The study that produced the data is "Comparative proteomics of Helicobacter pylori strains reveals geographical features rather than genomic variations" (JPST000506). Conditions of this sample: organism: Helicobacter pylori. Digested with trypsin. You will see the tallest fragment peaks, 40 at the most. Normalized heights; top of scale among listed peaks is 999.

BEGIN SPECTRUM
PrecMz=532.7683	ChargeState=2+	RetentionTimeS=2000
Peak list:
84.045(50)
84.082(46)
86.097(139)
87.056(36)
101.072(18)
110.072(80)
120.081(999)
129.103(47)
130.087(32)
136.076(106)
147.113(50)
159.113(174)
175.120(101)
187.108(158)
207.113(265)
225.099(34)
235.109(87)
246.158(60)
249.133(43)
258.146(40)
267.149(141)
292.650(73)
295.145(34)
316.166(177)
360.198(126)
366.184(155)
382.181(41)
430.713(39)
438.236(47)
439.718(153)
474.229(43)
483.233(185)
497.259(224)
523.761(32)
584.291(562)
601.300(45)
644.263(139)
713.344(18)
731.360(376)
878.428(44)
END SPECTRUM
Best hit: VSFFSHNAR
Match confidence: 99%
Formula: C48H69N15O13 | Precursor error: +2.0 ppm | Matched intensity: 85% | Bond coverage: 8 of 8 | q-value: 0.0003 | Protein's organism: Helicobacter pylori | Measured neutral mass: 1063.522 Da | Order not fixed by the main ion series: none
Marked peaks:
175.120	y1
246.158	y2
360.198	y3
497.259	y4
249.133	y4++
584.291	y5
292.650	y5++
731.360	y6
366.184	y6++
878.428	y7
439.718	y7++
483.233	y8++
187.108	b2
713.344	y6-H2O
430.713	y7-H2O++
474.229	y8-H2O++
316.166	b3-H2O
159.113	a2
523.761	p-H2O++
207.113	int. SF-CO
225.099	int. SH
235.109	int. SF
267.149	int. FF-CO
295.145	int. FF
87.056	imm(N)
110.072	imm(H)
120.081	imm(F)